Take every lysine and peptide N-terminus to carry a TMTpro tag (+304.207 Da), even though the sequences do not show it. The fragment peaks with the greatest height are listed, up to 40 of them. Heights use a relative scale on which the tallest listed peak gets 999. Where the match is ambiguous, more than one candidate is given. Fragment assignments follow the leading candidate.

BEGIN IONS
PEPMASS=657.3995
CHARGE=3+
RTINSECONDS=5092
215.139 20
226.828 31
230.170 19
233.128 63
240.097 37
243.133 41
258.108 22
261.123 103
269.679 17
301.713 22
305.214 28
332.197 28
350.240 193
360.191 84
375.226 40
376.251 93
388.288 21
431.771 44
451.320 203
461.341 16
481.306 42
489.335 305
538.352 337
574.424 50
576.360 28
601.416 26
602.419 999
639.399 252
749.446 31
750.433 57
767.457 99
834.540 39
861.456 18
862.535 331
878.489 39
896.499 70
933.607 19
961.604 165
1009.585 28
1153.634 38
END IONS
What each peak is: 451.320 y1 | 538.352 y2 | 269.679 y2^2 | 639.399 y3 | 767.457 y4 | 896.499 y5 | 1009.585 y6 | 376.251 b1 | 489.335 b2 | 602.419 b3 | 862.535 b5 | 961.604 b6 | 749.446 y4-18 | 750.433 y4-17 | 375.226 y4-18^2 | 878.489 y5-18 | 461.341 a2 | 574.424 a3 | 834.540 a5 | 933.607 a6 | 215.139 int IE-28 | 233.128 int PY-28 | 240.097 int EQ-18 | 243.133 int IE | 258.108 int EQ | 261.123 int PY | 360.191 int PYV | 305.214 cleaved tag
First choice: ALIPYVIEQTSK (confidence 0.99)
Theoretical neutral mass: 1969.1745 Da; Share of listed intensity explained: 88%; Organism: Bdellovibrio bacteriovorus

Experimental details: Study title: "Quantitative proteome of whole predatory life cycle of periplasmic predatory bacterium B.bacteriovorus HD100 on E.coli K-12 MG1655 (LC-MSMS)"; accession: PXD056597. The sample was taken from Bdellovibrio bacteriovorus HD100. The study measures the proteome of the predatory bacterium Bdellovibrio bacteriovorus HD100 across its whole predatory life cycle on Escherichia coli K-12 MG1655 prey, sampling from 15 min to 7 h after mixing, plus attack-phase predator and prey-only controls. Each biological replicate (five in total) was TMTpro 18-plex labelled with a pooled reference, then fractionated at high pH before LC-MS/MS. The sample: strain: HD100 and K-12 MG1655; material: cell pellet; genotype: wild type; medium: Ca/HEPES buffer. The digestion used trypsin. The instrument in this experiment was Orbitrap Fusion Lumos.